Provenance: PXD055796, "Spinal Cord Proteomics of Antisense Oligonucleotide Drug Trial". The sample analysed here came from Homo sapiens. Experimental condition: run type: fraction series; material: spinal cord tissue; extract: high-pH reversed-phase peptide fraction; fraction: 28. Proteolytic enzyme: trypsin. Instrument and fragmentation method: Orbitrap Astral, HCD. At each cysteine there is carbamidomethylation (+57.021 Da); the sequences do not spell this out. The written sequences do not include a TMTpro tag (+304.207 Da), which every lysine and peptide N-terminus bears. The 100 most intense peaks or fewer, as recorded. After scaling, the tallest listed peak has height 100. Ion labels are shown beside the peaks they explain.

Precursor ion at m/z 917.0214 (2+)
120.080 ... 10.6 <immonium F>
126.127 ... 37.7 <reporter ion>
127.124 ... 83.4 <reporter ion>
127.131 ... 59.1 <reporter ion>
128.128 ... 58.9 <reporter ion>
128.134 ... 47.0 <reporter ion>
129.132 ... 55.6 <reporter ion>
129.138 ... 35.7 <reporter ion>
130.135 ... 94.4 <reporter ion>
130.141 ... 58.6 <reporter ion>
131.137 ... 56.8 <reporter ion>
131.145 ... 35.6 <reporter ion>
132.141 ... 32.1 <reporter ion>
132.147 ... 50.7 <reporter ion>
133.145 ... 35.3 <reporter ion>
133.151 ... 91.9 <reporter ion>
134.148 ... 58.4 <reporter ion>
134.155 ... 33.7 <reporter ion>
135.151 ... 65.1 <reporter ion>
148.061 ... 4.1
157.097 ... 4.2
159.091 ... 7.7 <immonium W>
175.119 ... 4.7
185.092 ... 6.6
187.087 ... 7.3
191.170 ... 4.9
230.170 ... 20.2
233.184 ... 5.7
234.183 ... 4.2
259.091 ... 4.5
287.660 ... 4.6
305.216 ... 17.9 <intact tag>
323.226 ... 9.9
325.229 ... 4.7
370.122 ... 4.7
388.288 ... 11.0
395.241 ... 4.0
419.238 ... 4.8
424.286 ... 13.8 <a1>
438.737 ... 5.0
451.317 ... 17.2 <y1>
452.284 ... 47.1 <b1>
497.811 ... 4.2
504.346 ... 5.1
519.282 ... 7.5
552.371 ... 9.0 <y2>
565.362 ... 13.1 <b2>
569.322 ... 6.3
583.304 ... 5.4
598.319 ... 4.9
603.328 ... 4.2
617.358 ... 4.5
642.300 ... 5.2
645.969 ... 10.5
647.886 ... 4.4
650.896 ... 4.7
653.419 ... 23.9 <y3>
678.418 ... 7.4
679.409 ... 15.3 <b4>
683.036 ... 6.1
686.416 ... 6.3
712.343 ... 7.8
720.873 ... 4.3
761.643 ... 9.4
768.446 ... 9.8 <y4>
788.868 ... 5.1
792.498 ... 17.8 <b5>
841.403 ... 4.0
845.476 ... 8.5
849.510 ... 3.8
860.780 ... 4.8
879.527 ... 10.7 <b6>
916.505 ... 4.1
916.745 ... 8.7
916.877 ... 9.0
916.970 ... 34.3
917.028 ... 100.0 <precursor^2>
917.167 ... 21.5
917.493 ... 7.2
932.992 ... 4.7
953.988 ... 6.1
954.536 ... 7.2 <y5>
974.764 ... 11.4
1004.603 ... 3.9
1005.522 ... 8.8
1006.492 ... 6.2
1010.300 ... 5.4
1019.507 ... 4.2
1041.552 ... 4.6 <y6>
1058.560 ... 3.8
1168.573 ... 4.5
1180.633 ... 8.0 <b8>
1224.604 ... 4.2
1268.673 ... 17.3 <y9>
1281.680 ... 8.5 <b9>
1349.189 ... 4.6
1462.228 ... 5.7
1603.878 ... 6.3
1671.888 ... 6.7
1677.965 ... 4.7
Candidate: FIGGLSWDTTK, 99%
Chemical formula: C73[13C]14H135N15[15N]4O23
Intensity explained: 76%
Bonds covered: 9 of 10
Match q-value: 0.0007
From protein: Heterogeneous nuclear ribonucleoprotein D0 (HNRNPD, Q14103)
Residues: 100-110
Species: Homo sapiens
Specificity: one end was not made by the enzyme
Order taken from the database: none